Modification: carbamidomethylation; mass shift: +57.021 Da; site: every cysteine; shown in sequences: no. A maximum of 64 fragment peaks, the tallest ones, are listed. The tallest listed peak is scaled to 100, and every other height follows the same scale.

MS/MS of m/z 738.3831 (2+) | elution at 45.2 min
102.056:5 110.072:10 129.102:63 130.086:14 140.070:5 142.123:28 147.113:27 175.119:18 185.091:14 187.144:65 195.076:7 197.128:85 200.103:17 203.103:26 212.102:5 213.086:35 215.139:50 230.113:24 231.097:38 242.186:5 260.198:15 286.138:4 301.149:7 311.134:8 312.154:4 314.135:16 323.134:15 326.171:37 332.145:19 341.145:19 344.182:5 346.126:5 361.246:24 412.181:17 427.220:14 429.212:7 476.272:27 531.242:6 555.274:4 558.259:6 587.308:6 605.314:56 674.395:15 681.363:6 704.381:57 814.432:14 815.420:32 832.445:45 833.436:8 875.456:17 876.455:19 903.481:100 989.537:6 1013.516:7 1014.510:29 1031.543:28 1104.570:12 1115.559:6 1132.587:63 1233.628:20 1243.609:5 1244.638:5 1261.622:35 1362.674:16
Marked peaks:
147.11  y1 +K
260.20  y2 +L
361.25  y3 +T
476.27  y4 +D
605.31  y5 +E
704.38  y6 +V
832.45  y7 +Q
903.48  y8 +A
1031.54  y9 +Q
1132.59  y10 +T
1261.62  y11 +E
1362.67  y12 +T
215.14  b2 +IT
344.18  b3 +E
129.10  y1-18
130.09  y1-17
242.19  y2-18
587.31  y5-18
814.43  y7-18
815.42  y7-17
1013.52  y9-18
1014.51  y9-17
1115.56  y10-17
1243.61  y11-18
197.13  b2-18
326.17  b3-18
427.22  b4-18
555.27  b5-18
187.14  a2
200.10  int(QA)
203.10  int(TE-28)
212.10  int(TQ-18)
213.09  int(TE-18)
230.11  int(TQ)
231.10  int(TE)
301.15  int(TQA)
314.14  int(TET-18)
332.15  int(TET)
346.13  int(EDT)
429.21  int(TQAQ)
102.06  imm. E
Best hit: ITETQAQVEDTLK
Confidence in the match: firm, 99%
Chemical formula: C62H106N16O25 | Calculated monoisotopic mass: 1474.7515 Da | Backbone bonds with an ion: 12 of 12 | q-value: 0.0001 | Protein's organism: Dreissena polymorpha | Precursor neutral mass: 1474.752 Da

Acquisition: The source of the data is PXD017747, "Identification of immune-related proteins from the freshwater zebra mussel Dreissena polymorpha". This sample is of Dreissena polymorpha origin. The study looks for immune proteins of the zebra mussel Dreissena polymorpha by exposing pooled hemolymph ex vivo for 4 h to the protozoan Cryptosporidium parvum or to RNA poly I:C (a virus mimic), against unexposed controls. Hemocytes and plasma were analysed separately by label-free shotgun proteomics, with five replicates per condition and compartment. Proteins were subjected to digestion with trypsin. What were the spectra measured on? Q Exactive HF.